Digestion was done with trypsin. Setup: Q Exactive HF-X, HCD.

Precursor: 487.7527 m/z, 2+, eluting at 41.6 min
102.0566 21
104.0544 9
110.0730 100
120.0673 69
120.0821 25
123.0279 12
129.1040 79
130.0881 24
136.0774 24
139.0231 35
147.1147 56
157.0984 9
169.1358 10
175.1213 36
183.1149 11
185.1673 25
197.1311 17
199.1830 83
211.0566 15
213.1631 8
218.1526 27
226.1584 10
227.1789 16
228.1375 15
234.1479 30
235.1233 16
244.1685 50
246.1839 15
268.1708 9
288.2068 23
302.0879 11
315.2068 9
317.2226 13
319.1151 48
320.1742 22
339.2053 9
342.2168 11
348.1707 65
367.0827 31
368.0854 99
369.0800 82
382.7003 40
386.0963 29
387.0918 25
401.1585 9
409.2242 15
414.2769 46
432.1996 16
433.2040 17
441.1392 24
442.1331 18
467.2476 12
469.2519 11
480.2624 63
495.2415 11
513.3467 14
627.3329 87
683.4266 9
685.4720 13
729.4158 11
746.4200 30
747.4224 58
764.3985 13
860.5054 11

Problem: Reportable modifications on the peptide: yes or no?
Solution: Yes, the peptide bears cyclisation to pyroglutamate on the N-terminus.

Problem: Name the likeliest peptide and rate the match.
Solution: (pyro)-QVHFAAYR
Match probability: 99%

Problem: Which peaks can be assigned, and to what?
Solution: 110.0730 (immonium H) | 120.0821 (immonium F) | 136.0774 (immonium Y) | 175.1213 (y1) | 183.1149 (a2) | 320.1742 (a3) | 348.1707 (b3) | 382.7003 (y6++) | 409.2242 (y3) | 467.2476 (a4) | 480.2624 (y4) | 495.2415 (b4) | 627.3329 (y5) | 764.3985 (y6)